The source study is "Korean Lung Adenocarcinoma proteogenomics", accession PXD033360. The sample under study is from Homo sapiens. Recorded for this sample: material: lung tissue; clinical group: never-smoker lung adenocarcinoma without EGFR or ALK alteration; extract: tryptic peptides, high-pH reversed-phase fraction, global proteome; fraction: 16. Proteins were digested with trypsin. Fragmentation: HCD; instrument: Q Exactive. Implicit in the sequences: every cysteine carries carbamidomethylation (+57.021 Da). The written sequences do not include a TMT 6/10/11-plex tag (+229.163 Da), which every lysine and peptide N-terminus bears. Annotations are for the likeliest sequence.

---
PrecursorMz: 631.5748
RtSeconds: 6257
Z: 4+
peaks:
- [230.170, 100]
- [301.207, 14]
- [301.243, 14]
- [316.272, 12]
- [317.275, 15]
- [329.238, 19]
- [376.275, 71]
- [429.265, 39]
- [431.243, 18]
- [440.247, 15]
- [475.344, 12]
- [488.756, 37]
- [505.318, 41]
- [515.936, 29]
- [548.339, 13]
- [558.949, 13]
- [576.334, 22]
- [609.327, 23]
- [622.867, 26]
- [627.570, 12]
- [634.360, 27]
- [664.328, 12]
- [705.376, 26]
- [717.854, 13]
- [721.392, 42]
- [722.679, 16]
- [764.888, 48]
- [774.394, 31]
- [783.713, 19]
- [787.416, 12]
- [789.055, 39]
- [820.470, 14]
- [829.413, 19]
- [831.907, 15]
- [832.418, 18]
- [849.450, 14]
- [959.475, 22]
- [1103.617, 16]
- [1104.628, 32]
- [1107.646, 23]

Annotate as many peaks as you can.
y1 at 376.28, y2 at 505.32, y3 at 634.36, y4 at 721.39, y5 at 849.45, y10++ at 717.85, y11++ at 774.39, y12++ at 831.91, b1 at 301.21, b2 at 429.27, b3 at 576.33, b4 at 705.38, b5++ at 431.24, b6++ at 488.76, b8++ at 609.33, b11+++ at 515.94, b12+++ at 558.95, y5-NH3 at 832.42, b6-NH3 at 959.48, b11-NH3++ at 764.89, b12-NH3++ at 829.41, a3 at 548.34, intact tag at 230.17

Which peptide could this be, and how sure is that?
#1 AQFERDLQGRDEQSEEK (99%)